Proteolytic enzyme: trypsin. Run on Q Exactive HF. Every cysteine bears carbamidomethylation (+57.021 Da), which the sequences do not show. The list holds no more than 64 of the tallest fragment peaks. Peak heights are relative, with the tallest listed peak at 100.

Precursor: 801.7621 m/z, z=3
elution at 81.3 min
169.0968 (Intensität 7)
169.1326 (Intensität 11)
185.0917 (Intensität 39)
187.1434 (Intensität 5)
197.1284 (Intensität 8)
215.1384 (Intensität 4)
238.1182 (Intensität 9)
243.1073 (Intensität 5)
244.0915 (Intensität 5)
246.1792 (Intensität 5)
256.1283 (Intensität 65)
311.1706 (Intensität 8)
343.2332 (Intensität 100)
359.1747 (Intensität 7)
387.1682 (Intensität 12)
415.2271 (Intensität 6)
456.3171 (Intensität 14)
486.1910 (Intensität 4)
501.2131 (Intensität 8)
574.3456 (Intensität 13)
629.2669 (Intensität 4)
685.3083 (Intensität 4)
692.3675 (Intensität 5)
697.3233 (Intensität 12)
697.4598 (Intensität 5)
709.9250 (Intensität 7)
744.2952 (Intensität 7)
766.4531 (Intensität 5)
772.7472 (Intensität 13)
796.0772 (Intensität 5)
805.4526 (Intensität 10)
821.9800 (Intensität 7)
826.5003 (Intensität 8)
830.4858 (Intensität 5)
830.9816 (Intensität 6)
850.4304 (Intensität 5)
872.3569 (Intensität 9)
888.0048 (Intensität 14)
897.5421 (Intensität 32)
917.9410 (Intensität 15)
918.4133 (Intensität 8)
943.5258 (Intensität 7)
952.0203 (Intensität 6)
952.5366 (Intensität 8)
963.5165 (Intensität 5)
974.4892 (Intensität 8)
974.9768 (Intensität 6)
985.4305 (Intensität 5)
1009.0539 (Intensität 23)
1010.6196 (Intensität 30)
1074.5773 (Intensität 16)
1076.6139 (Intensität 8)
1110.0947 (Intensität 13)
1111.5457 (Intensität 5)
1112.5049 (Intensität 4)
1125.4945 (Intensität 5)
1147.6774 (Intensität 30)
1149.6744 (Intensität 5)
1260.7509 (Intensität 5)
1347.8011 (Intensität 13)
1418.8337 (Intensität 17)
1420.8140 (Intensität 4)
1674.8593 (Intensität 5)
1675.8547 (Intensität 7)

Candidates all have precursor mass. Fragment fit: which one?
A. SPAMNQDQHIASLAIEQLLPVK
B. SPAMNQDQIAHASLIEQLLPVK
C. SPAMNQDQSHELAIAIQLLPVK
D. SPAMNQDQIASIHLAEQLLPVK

D, i.e. SPAMNQDQIASIHLAEQLLPVK. Matched b and y fragment ions: 23 for A, 25 for B, 20 for C and 31 for D.

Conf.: almost certain, 99%
Peak identities: 246.18: y2 +VK, 343.23: y3 +P, 456.32: y4 +L, 697.46: y6 +QL, 826.50: y7 +E, 897.54: y8 +A, 1010.62: y9 +L, 1147.68: y10 +H, 574.35: y10++, 1260.75: y11 +I, 1347.80: y12 +S, 1418.83: y13 +A, 709.93: y13++, 766.45: y14++ +I, 830.49: y15++ +Q, 888.00: y16++ +D, 952.02: y17++ +Q, 1009.05: y18++ +N, 1074.58: y19++ +M, 1110.09: y20++ +A, 772.75: y21+++ +P, 185.09: b2 +SP, 256.13: b3 +A, 387.17: b4 +M, 501.21: b5 +N, 629.27: b6 +Q, 744.30: b7 +D, 872.36: b8 +Q, 985.43: b9 +I, 697.32: b13++, 917.94: b17++, 974.49: b18++ +L, 821.98: y15-NH3++, 943.53: y17-NH3++, 238.12: b3-H2O, 1125.49: b11-H2O, 359.17: a4, 796.08: precursor-NH3+++, 169.10: internal PA, 169.13: internal PV-CO, 197.13: internal PV, 243.11: internal NQ, 244.09: internal QD, 486.19: internal NQDQ, 830.98: y15++ 13C